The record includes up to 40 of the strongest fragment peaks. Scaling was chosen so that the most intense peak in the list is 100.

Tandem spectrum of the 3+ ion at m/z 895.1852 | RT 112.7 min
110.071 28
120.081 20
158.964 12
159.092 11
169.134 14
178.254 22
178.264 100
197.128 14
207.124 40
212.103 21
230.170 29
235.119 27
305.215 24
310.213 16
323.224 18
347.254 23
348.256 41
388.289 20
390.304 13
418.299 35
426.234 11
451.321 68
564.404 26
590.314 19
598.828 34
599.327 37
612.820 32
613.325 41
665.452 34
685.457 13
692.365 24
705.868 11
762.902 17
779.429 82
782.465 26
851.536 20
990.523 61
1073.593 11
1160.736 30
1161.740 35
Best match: [TMTpro]-ITMEPNPHWLPVLWTLK[TMTpro] (confidence 99%)
Modified residues: a TMTpro tag on the N-terminus and a TMTpro tag on K17; Chemical formula: C116[13C]14H201N25[15N]4O29S; Calculated mass: 2682.5217 Da; Bond coverage: 10 of 16; Protein match: Alpha-ketoglutarate-dependent dioxygenase alkB homolog 3 (Alkbh3, Q8K1E6); Residues: 146-162; Protein's organism: Mus musculus; Neutral mass: 2682.534 Da; Order taken from the database: T2-E4, P5-N6, P7-H8, P11-L13
Ions assigned: [(451.321, "y1"), (564.404, "y2"), (665.452, "y3"), (851.536, "y4"), (1160.736, "y7"), (418.299, "b1"), (779.429, "b4"), (990.523, "b6"), (612.820, "b8^2"), (705.868, "b9^2"), (390.304, "a1"), (310.213, "internal-LPV"), (110.071, "Imm-H"), (159.092, "Imm-W"), (305.215, "intact tag"), (613.325, "b8^2+i"), (1161.740, "y7+i")]

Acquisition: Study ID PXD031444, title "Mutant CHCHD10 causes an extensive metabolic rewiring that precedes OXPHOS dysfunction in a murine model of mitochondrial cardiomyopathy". This sample is of Mus musculus origin. Conditions of this sample: material: heart. Proteins were proteolysed with trypsin. Data were collected with HCD fragmentation on Orbitrap Fusion Lumos.